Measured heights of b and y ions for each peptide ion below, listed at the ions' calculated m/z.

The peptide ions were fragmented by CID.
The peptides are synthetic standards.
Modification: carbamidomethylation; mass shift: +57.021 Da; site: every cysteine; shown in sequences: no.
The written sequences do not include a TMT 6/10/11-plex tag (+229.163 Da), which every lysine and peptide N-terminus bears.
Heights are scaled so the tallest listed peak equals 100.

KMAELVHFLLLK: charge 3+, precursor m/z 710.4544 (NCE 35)
- 301.726 | 3 (y3++)
- 358.268 | 1 (y4++)
- 359.738 | 2 (b2++)
- 376.276 | 70 (y1)
- 395.257 | 2 (b3++)
- 431.802 | 2 (y5++)
- 459.778 | 14 (b4++)
- 489.360 | 84 (y2)
- 500.331 | 16 (y6++)
- 516.320 | 27 (b5++)
- 549.865 | 4 (y7++)
- 565.854 | 59 (b6++)
- 587.428 | 4 (b1)
- 602.444 | 67 (y3)
- 606.408 | 6 (y8++)
- 634.383 | 100 (b7++)
- 670.929 | 5 (y9++)
- 715.528 | 29 (y4)
- 764.460 | 57 (b9++)
- 821.002 | 89 (b10++)
- 862.596 | 39 (y5)
- 877.544 | 35 (b11++)
- 918.548 | 9 (b4)
- 999.655 | 15 (y6)
- 1031.632 | 8 (b5)
- 1098.724 | 2 (y7)
- 1130.701 | 28 (b6)
- 1211.808 | 1 (y8)

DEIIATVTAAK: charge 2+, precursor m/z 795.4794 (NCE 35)
- 345.197 | 33 (b1)
- 376.276 | 100 (y1)
- 445.779 | 18 (y7++)
- 447.313 | 50 (y2)
- 474.240 | 93 (b2)
- 502.321 | 6 (y8++)
- 518.350 | 33 (y3)
- 558.863 | 18 (y9++)
- 587.324 | 95 (b3)
- 619.398 | 88 (y4)
- 700.408 | 80 (b4)
- 718.466 | 62 (y5)
- 771.445 | 55 (b5)
- 819.514 | 50 (y6)
- 872.493 | 33 (b6)
- 890.551 | 67 (y7)
- 971.561 | 17 (b7)
- 1003.635 | 46 (y8)
- 1072.609 | 16 (b8)
- 1116.719 | 18 (y9)
- 1143.646 | 4 (b9)
- 1214.683 | 5 (b10)
- 1245.762 | 4 (y10)

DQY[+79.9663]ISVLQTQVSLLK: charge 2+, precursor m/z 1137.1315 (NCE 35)
- 345.197 | 14 (b1)
- 376.276 | 40 (y1)
- 473.256 | 11 (b2)
- 489.360 | 29 (y2)
- 573.358 | 2 (y8++)
- 602.444 | 18 (y3)
- 679.434 | 3 (y10++)
- 689.476 | 59 (y4)
- 716.285 | 31 (b3)
- 722.950 | 1 (y11++)
- 788.544 | 26 (y5)
- 829.369 | 52 (b4)
- 901.007 | 5 (y13++)
- 916.401 | 49 (b5)
- 965.037 | 3 (y14++)
- 1015.470 | 61 (b6)
- 1017.651 | 57 (y7)
- 1128.554 | 33 (b7)
- 1145.709 | 32 (y8)
- 1256.613 | 41 (b8)
- 1258.793 | 100 (y9)
- 1357.660 | 22 (b9)
- 1444.894 | 62 (y11)
- 1485.719 | 13 (b10)
- 1557.978 | 21 (y12)
- 1584.787 | 31 (b11)
- 1671.819 | 2 (b12)
- 1784.903 | 5 (b13)
- 1801.007 | 8 (y13)
- 1897.987 | 32 (b14)
- 1929.066 | 4 (y14)

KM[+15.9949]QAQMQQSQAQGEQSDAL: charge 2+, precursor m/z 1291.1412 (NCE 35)
- 587.428 | 9 (b1)
- 734.464 | 2 (b2)
- 768.407 | 2 (b9++)
- 832.437 | 9 (b10++)
- 847.379 | 4 (y8)
- 862.522 | 4 (b3)
- 867.955 | 11 (b11++)
- 918.416 | 11 (y9)
- 931.984 | 30 (b12++)
- 933.559 | 9 (b4)
- 960.495 | 7 (b13++)
- 1025.016 | 17 (b14++)
- 1061.618 | 11 (b5)
- 1089.046 | 24 (b15++)
- 1132.562 | 9 (b16++)
- 1133.507 | 7 (y11)
- 1190.075 | 100 (b17++)
- 1192.658 | 13 (b6)
- 1225.594 | 33 (b18++)
- 1261.566 | 7 (y12)
- 1320.717 | 11 (b7)
- 1389.624 | 2 (y13)
- 1448.775 | 15 (b8)
- 1535.807 | 7 (b9)
- 1663.866 | 15 (b10)
- 1734.903 | 13 (b11)
- 1862.962 | 7 (b12)

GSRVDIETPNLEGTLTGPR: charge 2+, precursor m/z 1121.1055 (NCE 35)
- 329.193 | 1 (y3)
- 374.224 | 2 (b2)
- 430.241 | 3 (y4)
- 472.264 | 1 (y9++)
- 529.285 | 2 (y10++)
- 530.325 | 8 (b3)
- 543.325 | 3 (y5)
- 577.812 | 1 (y11++)
- 628.336 | 3 (y12++)
- 629.393 | 7 (b4)
- 644.373 | 2 (y6)
- 649.849 | 2 (b10++)
- 692.857 | 2 (y13++)
- 701.394 | 48 (y7)
- 706.391 | 3 (b11++)
- 744.420 | 99 (b5)
- 770.912 | 4 (b12++)
- 799.423 | 4 (b13++)
- 830.437 | 6 (y8)
- 849.947 | 1 (b14++)
- 856.447 | 2 (y16++)
- 857.504 | 10 (b6)
- 906.489 | 3 (b15++)
- 934.497 | 6 (y17++)
- 943.521 | 8 (y9)
- 957.013 | 4 (b16++)
- 978.013 | 4 (y18++)
- 985.523 | 6 (b17++)
- 986.547 | 47 (b7)
- 1034.050 | 13 (b18++)
- 1057.564 | 19 (y10)
- 1087.594 | 12 (b8)
- 1154.616 | 22 (y11)
- 1184.647 | 2 (b9)
- 1255.664 | 46 (y12)
- 1298.690 | 5 (b10)
- 1384.707 | 16 (y13)
- 1411.774 | 6 (b11)
- 1497.791 | 100 (y14)
- 1540.817 | 36 (b12)
- 1597.838 | 3 (b13)
- 1612.818 | 10 (y15)
- 1698.886 | 2 (b14)
- 1711.886 | 7 (y16)
- 1811.970 | 4 (b15)
- 1913.018 | 2 (b16)
- 1970.039 | 2 (b17)

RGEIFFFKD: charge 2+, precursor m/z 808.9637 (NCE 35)
- 343.213 | 2 (b4++)
- 386.271 | 7 (b1)
- 416.748 | 2 (b5++)
- 443.293 | 3 (b2)
- 466.758 | 1 (y5++)
- 490.282 | 1 (b6++)
- 491.303 | 7 (y2)
- 523.300 | 1 (y6++)
- 572.335 | 14 (b3)
- 587.821 | 1 (y7++)
- 616.332 | 2 (y8++)
- 638.371 | 10 (y3)
- 685.419 | 11 (b4)
- 742.445 | 100 (b8++)
- 785.440 | 19 (y4)
- 832.488 | 5 (b5)
- 932.508 | 11 (y5)
- 979.556 | 7 (b6)
- 1045.592 | 14 (y6)
- 1126.625 | 9 (b7)
- 1174.635 | 2 (y7)
- 1231.656 | 17 (y8)

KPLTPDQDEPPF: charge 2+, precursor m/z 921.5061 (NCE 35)
- 263.139 | 4 (y2)
- 360.192 | 55 (y3)
- 489.234 | 1 (y4)
- 555.850 | 32 (b6++)
- 587.428 | 37 (b1)
- 619.879 | 8 (b7++)
- 677.393 | 100 (b8++)
- 684.481 | 1 (b2)
- 732.320 | 10 (y6)
- 741.914 | 61 (b9++)
- 790.440 | 44 (b10++)
- 797.565 | 11 (b3)
- 838.967 | 24 (b11++)
- 847.347 | 7 (y7)
- 898.613 | 38 (b4)
- 944.400 | 11 (y8)
- 1045.447 | 4 (y9)
- 1110.692 | 26 (b6)
- 1238.751 | 5 (b7)
- 1255.584 | 17 (y11)
- 1353.778 | 19 (b8)
- 1482.820 | 84 (b9)

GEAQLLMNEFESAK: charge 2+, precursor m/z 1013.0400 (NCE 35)
- 287.192 | 1 (b1)
- 376.276 | 34 (y1)
- 416.234 | 18 (b2)
- 447.313 | 10 (y2)
- 487.271 | 16 (b3)
- 534.345 | 37 (y3)
- 592.795 | 3 (y8++)
- 615.330 | 56 (b4)
- 649.337 | 2 (y9++)
- 663.387 | 14 (y4)
- 705.879 | 1 (y10++)
- 728.414 | 53 (b5)
- 769.908 | 14 (y11++)
- 805.427 | 4 (y12++)
- 810.456 | 36 (y5)
- 841.498 | 100 (b6)
- 869.948 | 5 (y13++)
- 939.498 | 25 (y6)
- 972.539 | 51 (b7)
- 1053.541 | 41 (y7)
- 1086.582 | 17 (b8)
- 1184.582 | 57 (y8)
- 1215.624 | 21 (b9)
- 1297.666 | 42 (y9)
- 1362.693 | 9 (b10)
- 1410.750 | 19 (y10)
- 1491.735 | 22 (b11)
- 1538.809 | 10 (y11)
- 1578.767 | 9 (b12)
- 1609.846 | 12 (y12)
- 1649.804 | 16 (b13)
- 1738.888 | 4 (y13)